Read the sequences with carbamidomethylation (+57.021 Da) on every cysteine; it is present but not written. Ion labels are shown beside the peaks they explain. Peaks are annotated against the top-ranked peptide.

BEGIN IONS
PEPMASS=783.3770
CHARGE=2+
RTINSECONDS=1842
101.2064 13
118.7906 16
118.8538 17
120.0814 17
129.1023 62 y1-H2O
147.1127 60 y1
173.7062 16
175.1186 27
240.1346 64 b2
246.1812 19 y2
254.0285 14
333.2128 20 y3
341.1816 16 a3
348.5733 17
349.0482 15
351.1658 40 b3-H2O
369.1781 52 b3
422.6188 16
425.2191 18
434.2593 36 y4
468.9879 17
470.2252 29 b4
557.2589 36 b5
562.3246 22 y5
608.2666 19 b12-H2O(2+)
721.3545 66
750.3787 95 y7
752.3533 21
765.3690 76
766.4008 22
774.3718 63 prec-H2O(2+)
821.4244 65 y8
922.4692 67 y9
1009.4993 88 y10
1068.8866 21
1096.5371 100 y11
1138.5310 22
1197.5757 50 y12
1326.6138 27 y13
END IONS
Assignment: [Gln->pyro-Glu]-QKETSSTAGMQTSVK
Est. probability: 0.99
PTMs: cyclisation to pyroglutamate on the N-terminus
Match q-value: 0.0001

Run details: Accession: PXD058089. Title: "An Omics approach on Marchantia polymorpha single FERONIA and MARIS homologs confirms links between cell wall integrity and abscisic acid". Sample: Marchantia polymorpha. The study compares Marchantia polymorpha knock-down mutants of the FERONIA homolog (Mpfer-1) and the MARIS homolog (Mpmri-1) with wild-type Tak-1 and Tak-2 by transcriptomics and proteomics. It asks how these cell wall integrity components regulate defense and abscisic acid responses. Conditions of this sample: run type: fraction series; material: thallus with rhizoids; pooled conditions: Tak-1, Tak-2, Mpfer-1, Mpmri-1; extract: strong cation exchange fractionation; fraction: SCX fraction 6. enzyme=trypsin. Spectra were acquired by HCD fragmentation; the instrument was Q Exactive Plus.